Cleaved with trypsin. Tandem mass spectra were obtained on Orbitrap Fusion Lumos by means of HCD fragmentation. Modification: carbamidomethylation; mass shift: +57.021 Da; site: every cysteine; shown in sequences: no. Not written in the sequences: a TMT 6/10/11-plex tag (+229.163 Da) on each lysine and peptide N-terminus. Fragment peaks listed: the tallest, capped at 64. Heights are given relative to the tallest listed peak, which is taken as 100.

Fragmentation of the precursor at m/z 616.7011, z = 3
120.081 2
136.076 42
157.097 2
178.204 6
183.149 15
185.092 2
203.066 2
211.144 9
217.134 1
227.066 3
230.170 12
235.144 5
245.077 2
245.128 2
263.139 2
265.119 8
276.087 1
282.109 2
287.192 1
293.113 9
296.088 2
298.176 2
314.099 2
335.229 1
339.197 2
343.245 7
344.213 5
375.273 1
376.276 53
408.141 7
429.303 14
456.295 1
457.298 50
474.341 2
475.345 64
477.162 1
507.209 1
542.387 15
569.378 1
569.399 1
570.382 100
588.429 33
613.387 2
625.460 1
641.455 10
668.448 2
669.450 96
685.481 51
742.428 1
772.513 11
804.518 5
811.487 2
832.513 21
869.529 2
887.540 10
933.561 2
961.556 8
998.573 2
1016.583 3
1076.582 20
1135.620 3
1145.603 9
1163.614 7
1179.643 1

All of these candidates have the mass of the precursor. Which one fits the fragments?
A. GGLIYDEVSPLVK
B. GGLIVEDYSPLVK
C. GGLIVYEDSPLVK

Option C: GGLIVYEDSPLVK. For the b and y ions, the match counts are 12 for A, 14 for B and 18 for C.

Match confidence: 0.99
Identified fragments:
b(4): 570.38
b(5): 669.45
y(2): 475.35
y(1): 376.28
y(4): 685.48
b(3): 457.30
imm(Y): 136.08
y(3): 588.43
b(6): 832.51
b(8): 1076.58
int PL-CO: 183.15
a(4): 542.39
a(3): 429.30
cleaved tag: 230.17
y(5): 772.51
a(5): 641.46
y(6): 887.54
int PL: 211.14
int YE: 293.11
b(9)-H2O: 1145.60
b(7): 961.56
int YE-CO: 265.12
b(9): 1163.61
int YED: 408.14
y(4) 2+: 343.25
b(2): 344.21
a(6): 804.52
int VY-CO: 235.14
a(9): 1135.62
y(7): 1016.58
int ED-H2O: 227.07
y(6)-H2O: 869.53
int VY: 263.14
y(7)-H2O: 998.57
a(7): 933.56
int ED: 245.08
int SP-CO: 157.10
int SPL: 298.18
int DS: 203.07
int SP: 185.09
b(1): 287.19
int VYED: 507.21
y(8): 1179.64